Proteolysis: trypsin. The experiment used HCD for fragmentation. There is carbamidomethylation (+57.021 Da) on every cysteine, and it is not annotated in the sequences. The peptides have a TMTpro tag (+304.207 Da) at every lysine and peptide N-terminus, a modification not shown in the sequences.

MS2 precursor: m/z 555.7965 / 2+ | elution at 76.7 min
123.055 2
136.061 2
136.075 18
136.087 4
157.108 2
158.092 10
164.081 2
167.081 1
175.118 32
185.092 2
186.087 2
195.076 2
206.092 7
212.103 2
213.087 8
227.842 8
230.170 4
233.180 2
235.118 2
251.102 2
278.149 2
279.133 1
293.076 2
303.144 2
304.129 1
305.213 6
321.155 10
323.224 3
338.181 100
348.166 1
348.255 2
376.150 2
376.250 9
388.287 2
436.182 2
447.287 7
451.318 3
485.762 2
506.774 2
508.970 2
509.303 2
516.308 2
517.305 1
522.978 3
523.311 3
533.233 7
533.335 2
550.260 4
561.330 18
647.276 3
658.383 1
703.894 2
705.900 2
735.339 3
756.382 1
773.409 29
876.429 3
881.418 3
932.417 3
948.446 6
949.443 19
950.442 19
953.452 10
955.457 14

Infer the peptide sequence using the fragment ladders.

Converting the precursor at m/z 555.7965 (2+) to neutral mass gives 1109.578 Da.

We read the y series from the C-terminus, starting from water plus a proton (19.018):
y1 175.118: +156.100 = R
y2 338.181: +163.063 = Y
y4 550.260: +212.079 = a gap consistent with D + P
y6 735.339: +185.079 = a gap consistent with A + N, or G + Q
Gap between the last y ion and the whole peptide (MH+): 375.25 = A with the terminal +304.21

Series: b; read from: N-terminus; start: a proton (1.007):
b1 376.250: +375.243 = A with the terminal +304.21
b2 447.287: +71.037 = A
b3 561.330: +114.043 = N
b4 658.383: +97.053 = P
b5 773.409: +115.026 = D
Delta mass, final b ion to full peptide (MH+ minus water): 319.17 = a gap consistent with R + Y

The peptide assignment is AANPDYR, for which the calculated mass is 1109.579 Da.

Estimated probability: 0.99
Fragment matches: y_1 +R (175.118), y_2 +Y (338.181), y_4 +PD (550.260), y_6 +AN (735.339), b_1 +A (376.250), b_2 +A (447.287), b_3 +N (561.330), b_4 +P (658.383), b_5 +D (773.409), y_1-H2O (157.108), y_1-NH3 (158.092), y_2-NH3 (321.155), y_3-NH3 (436.182), y_4-NH3 (533.233), y_5-NH3 (647.276), b_5-NH3 (756.382), a_1 (348.255), a_3 (533.335), int PD-CO (185.092), int AN (186.087), int NP (212.103), int PD (213.087), int PDY (376.150), Y immonium (136.075), cleaved tag (305.213)